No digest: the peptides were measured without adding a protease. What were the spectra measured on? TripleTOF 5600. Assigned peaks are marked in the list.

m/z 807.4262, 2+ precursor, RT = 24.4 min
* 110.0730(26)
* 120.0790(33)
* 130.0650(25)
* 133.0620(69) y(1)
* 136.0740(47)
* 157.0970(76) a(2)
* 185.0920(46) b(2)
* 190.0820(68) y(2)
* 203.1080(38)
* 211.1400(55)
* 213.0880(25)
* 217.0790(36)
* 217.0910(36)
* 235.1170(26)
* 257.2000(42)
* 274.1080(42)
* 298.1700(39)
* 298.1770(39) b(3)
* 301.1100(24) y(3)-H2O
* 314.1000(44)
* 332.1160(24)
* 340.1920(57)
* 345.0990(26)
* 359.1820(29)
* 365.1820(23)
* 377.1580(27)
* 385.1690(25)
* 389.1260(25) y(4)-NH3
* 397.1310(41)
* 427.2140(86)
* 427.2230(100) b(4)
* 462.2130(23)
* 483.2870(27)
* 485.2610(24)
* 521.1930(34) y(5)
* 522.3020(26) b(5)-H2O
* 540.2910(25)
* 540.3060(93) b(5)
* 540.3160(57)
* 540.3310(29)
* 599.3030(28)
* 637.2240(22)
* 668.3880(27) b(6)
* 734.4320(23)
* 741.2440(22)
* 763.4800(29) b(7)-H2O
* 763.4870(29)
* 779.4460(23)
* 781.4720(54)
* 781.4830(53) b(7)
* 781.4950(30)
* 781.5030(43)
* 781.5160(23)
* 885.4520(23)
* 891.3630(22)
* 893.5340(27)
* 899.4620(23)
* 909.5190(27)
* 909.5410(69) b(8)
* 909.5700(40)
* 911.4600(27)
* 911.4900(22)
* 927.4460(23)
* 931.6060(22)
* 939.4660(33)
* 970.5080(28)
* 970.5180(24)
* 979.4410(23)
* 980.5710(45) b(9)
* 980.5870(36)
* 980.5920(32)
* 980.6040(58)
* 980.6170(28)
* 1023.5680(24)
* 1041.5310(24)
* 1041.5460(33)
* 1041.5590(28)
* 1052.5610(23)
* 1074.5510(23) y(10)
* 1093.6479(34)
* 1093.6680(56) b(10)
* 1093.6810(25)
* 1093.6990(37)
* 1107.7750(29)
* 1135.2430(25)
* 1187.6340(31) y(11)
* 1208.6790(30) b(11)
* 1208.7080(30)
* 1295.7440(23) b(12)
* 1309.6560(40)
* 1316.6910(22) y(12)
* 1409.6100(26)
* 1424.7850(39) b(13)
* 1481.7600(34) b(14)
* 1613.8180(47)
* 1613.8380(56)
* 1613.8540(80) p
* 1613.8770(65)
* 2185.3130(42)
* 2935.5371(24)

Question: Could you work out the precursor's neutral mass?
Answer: 1612.838 Da; that is (m/z − 1.00728) times 2.

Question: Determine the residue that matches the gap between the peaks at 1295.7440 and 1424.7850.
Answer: With a residue mass of 129.0426, glutamate (E) matches the gap of 129.0410.

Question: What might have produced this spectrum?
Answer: SPLELKIQALDSEGN
Match confidence: almost certain, 99%

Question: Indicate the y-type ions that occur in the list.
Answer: y1, y2, y5, y10, y11 and y12.

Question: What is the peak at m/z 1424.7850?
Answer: m/z 1424.7850 is b(13): the first 13 residues (SPLELKIQALDSE), charge 1+.